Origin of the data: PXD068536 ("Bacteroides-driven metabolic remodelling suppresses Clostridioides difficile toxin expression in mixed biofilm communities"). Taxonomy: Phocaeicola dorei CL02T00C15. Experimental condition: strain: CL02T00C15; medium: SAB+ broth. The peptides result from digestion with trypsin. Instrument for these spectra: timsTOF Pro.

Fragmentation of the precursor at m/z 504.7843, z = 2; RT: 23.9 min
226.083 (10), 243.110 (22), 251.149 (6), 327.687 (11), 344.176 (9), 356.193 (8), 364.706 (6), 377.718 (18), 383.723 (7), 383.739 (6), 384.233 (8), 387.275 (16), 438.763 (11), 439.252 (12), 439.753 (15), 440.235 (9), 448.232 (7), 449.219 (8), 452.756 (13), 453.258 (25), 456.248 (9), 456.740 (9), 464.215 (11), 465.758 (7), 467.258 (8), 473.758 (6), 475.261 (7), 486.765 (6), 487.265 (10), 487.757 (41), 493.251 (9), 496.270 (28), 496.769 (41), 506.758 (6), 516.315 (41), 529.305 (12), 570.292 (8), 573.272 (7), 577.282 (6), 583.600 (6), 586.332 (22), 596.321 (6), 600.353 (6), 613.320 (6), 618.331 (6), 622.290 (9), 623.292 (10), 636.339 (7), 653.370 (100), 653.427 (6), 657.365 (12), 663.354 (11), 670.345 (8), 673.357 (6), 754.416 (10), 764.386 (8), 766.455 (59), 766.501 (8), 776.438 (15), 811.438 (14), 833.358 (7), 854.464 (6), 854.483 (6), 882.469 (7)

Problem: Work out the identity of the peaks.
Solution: y_3+ +VIR = 387.28; y_4+ +E = 516.32; y_5+ +H = 653.37; y_6+ +L = 766.46; y_6++ = 383.74; b_2+ +NQ = 243.11; b_3+ +L = 356.19; b_4+ +H = 493.25; b_5+ +E = 622.29; y_5-NH3+ = 636.34; y_7-H2O++ = 438.76; y_7-NH3++ = 439.25; b_2-NH3+ = 226.08; precursor-NH3++ = 496.27

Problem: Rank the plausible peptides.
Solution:
1. NQLHEVIR (strong)